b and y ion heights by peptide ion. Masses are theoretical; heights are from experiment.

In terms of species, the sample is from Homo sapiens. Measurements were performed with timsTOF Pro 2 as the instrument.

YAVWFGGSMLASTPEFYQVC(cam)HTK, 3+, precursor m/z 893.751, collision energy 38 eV
235.108/65.58 = b2,
334.176/41.10 = b3,
385.219/27.78 = y3,
520.255/48.90 = b4,
545.250/82.19 = y4,
644.318/16.66 = y5,
654.806/71.11 = y10++,
667.324/67.78 = b5,
705.330/62.21 = y11++,
724.345/11.11 = b6,
748.846/34.46 = y12++,
772.377/11.11 = y6,
781.367/55.57 = b7,
784.364/50.00 = y13++,
840.906/50.00 = y14++,
935.440/68.91 = y7,
999.439/45.56 = b9,
1006.964/100.00 = y18++,
1080.498/46.66 = y19++,
1082.509/13.33 = y8,
1112.523/25.55 = b10,
1173.538/81.12 = y20++,
1223.072/57.77 = y21++,
1308.604/68.91 = y10,
1409.652/26.67 = y11,
1496.684/11.11 = y12,
1567.721/12.22 = y13

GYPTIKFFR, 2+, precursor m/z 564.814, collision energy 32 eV
469.256/82.62 = y3,
597.351/100.00 = y4,
710.435/77.39 = y5,
811.482/63.48 = y6,
908.535/73.05 = y7

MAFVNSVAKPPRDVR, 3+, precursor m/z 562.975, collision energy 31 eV
273.161/40.36 = y4++,
274.187/61.43 = y2,
350.153/19.30 = b3,
619.852/78.96 = y11++,
669.386/42.11 = y12++,
739.421/43.85 = y6,
742.920/100.00 = y13++,
778.439/92.97 = y14++

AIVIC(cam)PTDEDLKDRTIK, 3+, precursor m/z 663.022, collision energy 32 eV
284.197/61.28 = b3,
517.346/15.05 = y4,
667.352/10.75 = y11++,
715.878/63.43 = y12++,
795.893/72.02 = y13++,
852.435/26.88 = y14++,
873.552/27.95 = y7,
901.969/100.00 = y15++,
1117.621/23.66 = y9,
1333.696/10.75 = y11,
1430.749/24.73 = y12,
1590.779/61.28 = y13

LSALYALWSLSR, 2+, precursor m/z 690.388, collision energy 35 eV
272.160/22.34 = b3,
375.235/54.25 = y3,
462.267/67.04 = y4,
648.346/42.55 = y5,
732.429/65.97 = b7,
761.430/100.00 = y6,
832.468/44.68 = y7,
995.531/57.47 = y8,
1108.615/11.70 = y9,
1179.652/25.54 = y10

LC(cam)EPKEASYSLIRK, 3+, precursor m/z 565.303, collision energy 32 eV
265.195/51.32 = y4++,
274.122/28.66 = b2,
403.165/8.00 = b3,
416.298/41.99 = y3,
469.277/33.33 = y8++,
500.217/16.00 = b4,
529.382/100.00 = y4,
533.798/28.00 = y9++,
597.846/46.66 = y10++,
616.414/58.64 = y5,
646.372/69.34 = y11++,
779.477/26.00 = y6,
790.909/30.00 = y13++,
866.509/17.33 = y7,
915.424/26.66 = b8,
937.547/25.34 = y8,
1066.589/47.34 = y9,
1194.684/7.33 = y10,
1291.737/31.32 = y11,
1420.779/17.33 = y12

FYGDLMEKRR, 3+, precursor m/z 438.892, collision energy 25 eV
230.161/18.48 = y3++,
360.203/26.07 = y5++,
416.745/78.22 = y6++,
459.315/18.01 = y3,
474.258/19.91 = y7++,
502.769/100.00 = y8++,
584.301/65.87 = y9++,
588.358/5.21 = y4,
719.398/19.91 = y5,
832.482/5.21 = y6,
1004.531/21.33 = y8

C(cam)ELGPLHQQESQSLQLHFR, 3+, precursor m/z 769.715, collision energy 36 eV
290.081/19.18 = b2,
322.187/36.99 = y2,
403.165/32.89 = b3,
532.253/100.00 = b9++,
572.330/13.70 = y4,
596.774/28.76 = b10++,
700.389/20.54 = y5,
750.881/75.34 = y12++,
807.382/13.70 = b7,
813.473/58.89 = y6,
819.411/43.85 = y13++,
952.990/94.53 = y16++,
1009.532/15.06 = y17++,
1028.564/31.52 = y8,
1074.053/23.29 = y18++,
1115.596/30.13 = y9

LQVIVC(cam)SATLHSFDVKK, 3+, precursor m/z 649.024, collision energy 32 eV
275.208/76.32 = y2,
341.218/57.91 = b3,
616.835/65.77 = y11++,
696.851/28.96 = y12++,
852.461/100.00 = y15++,
860.462/26.32 = y7,
973.547/28.96 = y8,
1232.663/68.41 = y11

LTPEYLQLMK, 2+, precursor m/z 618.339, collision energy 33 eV
278.153/57.52 = y2,
312.192/30.00 = b3,
391.237/100.00 = y3,
519.296/43.75 = y4,
604.298/42.50 = b5,
632.380/85.01 = y5,
795.443/66.26 = y6,
924.486/72.51 = y7,
1021.539/63.77 = y8

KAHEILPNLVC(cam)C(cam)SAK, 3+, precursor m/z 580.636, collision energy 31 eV
233.624/17.48 = b4++,
305.182/36.35 = y3,
337.198/27.27 = b3,
362.659/36.35 = y6++,
395.235/64.36 = b7++,
452.256/18.18 = b8++,
465.213/18.18 = y4,
466.241/6.99 = b4,
508.798/23.07 = b9++,
524.749/17.48 = y9++,
579.325/55.22 = b5,
581.291/7.69 = y10++,
625.243/100.00 = y5,
692.409/36.35 = b6,
718.363/14.69 = b12++,
724.312/27.98 = y6,
837.396/30.08 = y7,
903.505/41.97 = b8,
951.439/18.88 = y8,
1016.589/8.39 = b9,
1048.491/8.39 = y9

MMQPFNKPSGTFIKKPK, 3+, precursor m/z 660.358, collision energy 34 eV
244.166/56.01 = y2,
263.088/87.99 = b2,
372.261/33.33 = y3,
380.758/57.32 = y6++,
391.147/50.68 = b3,
487.733/66.65 = b8++,
488.200/54.69 = b4,
500.355/28.00 = y4,
503.308/39.99 = y9++,
551.835/52.00 = y10++,
613.440/14.66 = y5,
615.882/87.99 = y11++,
635.268/14.66 = b5,
672.904/16.00 = y12++,
740.360/13.33 = b13++,
746.438/64.01 = y13++,
760.508/36.01 = y6,
794.964/20.00 = y14++,
924.514/100.00 = y16++,
1005.609/13.33 = y9,
1102.662/100.00 = y10,
1118.512/30.66 = b10,
1230.757/75.98 = y11